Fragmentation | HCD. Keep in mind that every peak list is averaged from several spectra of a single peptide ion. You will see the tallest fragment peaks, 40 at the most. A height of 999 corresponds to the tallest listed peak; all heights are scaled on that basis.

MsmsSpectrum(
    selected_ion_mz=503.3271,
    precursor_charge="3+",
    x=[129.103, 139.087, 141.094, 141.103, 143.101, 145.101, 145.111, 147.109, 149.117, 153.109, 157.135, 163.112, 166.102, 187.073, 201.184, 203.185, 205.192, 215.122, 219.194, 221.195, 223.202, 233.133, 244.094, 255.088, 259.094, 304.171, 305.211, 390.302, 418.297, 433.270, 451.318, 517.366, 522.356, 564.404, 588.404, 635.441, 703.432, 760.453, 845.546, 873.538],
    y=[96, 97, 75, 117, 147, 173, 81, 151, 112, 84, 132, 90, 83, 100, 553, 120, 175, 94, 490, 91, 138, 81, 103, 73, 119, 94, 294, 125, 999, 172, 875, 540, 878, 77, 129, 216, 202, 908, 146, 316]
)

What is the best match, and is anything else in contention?
(itraq8)-LVADGLLAK(itraq8), probability 0.99

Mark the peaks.
451.318: y1, 522.356: y2, 635.441: y3, 418.297: b1, 517.366: b2, 588.404: b3, 703.432: b4, 760.453: b5, 873.538: b6, 390.302: a1, 845.546: a6, 187.073: internal AD, 244.094: internal ADG, 305.211: cleaved tag

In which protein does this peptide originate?
Phytase AppA (appA, P07102), residues 88 to 96.

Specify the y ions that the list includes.
y1, y2 and y3.

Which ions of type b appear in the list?
b1, b2, b3, b4, b5 and b6.

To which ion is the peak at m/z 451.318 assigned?
m/z 451.318 is due to y1, that is, the last residue (K), charge 1+.